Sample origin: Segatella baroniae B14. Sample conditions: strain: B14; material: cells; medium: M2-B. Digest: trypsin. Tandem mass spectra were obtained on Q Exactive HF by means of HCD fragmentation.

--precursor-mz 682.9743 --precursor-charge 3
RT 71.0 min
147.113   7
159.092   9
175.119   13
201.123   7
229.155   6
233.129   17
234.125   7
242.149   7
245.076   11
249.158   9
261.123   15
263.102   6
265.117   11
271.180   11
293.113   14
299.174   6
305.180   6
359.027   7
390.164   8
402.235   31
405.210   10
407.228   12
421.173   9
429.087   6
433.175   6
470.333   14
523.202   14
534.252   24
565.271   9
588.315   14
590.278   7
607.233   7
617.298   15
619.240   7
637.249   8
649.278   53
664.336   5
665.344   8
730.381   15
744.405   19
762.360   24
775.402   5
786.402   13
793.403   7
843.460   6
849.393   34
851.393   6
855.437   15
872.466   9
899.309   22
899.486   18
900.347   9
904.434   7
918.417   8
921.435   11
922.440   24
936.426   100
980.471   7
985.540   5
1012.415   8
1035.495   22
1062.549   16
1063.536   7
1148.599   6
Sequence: YEQSEFDIVSSLDETER [99%]
Monoisotopic mass: 2045.9066 Da; Bond coverage: 11 of 16; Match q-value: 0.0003; Protein match: Deoxyuridine 5'-triphosphate nucleotidohydrolase (dut, D8DU86); Organism: Segatella baroniae; Neutral mass: 2045.901 Da; Order not shown by the fragments: Y1-E2, S4-E5, F6-I8, T15-E16
Peak annotations: y1+ = 175.119; int SL = 201.123; int DE = 245.076; int FD = 263.102; a2+ = 265.117; b2+ = 293.113; y3+ = 405.210; b3+ = 421.173; y4+ = 534.252; b5-H2O+ = 619.240; b5+ = 637.249; y5+ = 649.278; y6+ = 762.360; y7+ = 849.393; y8-H2O+ = 918.417; y8+ = 936.426; y9+ = 1035.495